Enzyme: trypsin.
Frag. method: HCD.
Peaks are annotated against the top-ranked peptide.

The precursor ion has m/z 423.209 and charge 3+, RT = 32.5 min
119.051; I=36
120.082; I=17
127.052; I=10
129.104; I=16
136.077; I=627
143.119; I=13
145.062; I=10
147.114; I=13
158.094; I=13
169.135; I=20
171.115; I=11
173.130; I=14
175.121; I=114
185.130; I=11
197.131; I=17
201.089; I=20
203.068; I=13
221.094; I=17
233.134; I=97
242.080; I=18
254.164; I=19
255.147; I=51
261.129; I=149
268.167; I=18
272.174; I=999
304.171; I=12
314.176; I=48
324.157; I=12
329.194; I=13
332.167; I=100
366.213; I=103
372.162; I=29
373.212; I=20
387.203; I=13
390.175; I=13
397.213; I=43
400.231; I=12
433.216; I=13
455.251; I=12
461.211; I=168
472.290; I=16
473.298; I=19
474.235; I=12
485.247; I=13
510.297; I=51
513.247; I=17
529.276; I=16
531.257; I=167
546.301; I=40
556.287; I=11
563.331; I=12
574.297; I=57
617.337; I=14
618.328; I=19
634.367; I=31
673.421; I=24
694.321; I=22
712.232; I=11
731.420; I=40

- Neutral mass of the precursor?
  1266.605 Da, where the mass equals 3 times (m/z − 1.00728).

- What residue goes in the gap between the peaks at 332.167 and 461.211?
  That is a gap of 129.044, so it matches glutamate (E) (residue mass 129.043).

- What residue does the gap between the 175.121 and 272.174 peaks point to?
  A difference of 97.053 is observed; it matches proline (P), residue mass 97.053.

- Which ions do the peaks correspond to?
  {"y1 +R": 175.121, "y2 +P": 272.174, "y3 +D": 387.203, "y4 +S": 474.235, "y5 +G": 531.257, "y6 +Y": 694.321, "b2 +M(+15.99)L": 261.129, "b3 +A": 332.167, "b4 +E": 461.211, "b5 +L": 574.297, "y1-NH3": 158.094, "y2-H2O": 254.164, "y2-NH3": 255.147, "y5-H2O": 513.247, "b2-CH4SO": 197.131, "b3-CH4SO": 268.167, "b4-CH4SO": 397.213, "b5-CH4SO": 510.297, "b5-H2O": 556.287, "a2": 233.134, "a3": 304.171, "a4": 433.216, "a5": 546.301, "internal-GS-H2O": 127.052, "internal-GS": 145.062, "internal-LA": 185.130, "internal-AE": 201.089, "internal-SD": 203.068, "internal-YG": 221.094, "internal-LAE": 314.176, "immonium Y": 136.077}

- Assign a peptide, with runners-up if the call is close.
  M(+15.99)LAELYGSDPR (99%)